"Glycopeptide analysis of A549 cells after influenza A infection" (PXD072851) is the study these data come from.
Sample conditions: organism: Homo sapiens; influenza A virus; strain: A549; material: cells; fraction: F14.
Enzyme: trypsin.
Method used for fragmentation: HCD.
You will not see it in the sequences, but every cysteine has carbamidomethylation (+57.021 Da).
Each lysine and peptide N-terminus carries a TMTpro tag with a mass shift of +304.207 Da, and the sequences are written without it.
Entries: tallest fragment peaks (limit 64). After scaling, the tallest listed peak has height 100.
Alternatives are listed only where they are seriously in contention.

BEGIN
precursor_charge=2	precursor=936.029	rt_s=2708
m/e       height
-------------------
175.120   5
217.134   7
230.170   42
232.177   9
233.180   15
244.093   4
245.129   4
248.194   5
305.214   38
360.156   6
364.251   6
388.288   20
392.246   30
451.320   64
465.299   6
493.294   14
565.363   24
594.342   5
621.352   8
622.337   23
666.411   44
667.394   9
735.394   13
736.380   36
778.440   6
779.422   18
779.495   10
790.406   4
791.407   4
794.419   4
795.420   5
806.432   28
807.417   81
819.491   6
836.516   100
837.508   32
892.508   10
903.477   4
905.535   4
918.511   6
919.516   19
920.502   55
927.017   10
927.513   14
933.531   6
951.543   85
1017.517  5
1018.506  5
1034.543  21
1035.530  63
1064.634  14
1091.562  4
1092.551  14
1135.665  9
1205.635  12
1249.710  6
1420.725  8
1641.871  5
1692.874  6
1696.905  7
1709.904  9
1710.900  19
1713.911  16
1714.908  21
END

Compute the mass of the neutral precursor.
1870.043 Da, calculated as (m/z − 1.00728) × 2.

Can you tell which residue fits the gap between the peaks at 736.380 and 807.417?
The gap amounts to 71.037; the matching residue is alanine (A) at residue mass 71.037.

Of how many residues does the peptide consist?
12 residues in total.

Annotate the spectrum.
y1 (451.320), y2 (565.363), y3 (666.411), y4 (779.495), y5 (836.516), y6 (951.543), y7 (1064.634), y8 (1135.665), b1 (392.246), b2 (493.294), b3 (621.352), b4 (736.380), b5 (807.417), b6 (920.502), b7 (1035.530), b8 (1092.551), b9 (1205.635), b11 (1420.725), y5-NH3 (819.491), y6-H2O (933.531), b6-NH3 (903.477), b7-H2O (1017.517), b7-NH3 (1018.506), a1 (364.251), a2 (465.299), a5 (779.422), a6 (892.508), parent-H2O 2+ (927.017), parent-NH3 2+ (927.513), QD internal (244.093), tag ion (305.214)

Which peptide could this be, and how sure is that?
- STQDAIDGITNK | probable

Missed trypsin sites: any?
Zero missed sites.

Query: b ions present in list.
b1, b2, b3, b4, b5, b6, b7, b8, b9 and b11.

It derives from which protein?
Hemagglutinin (HA, A0A650EK47, Influenza A), residues 384 to 395.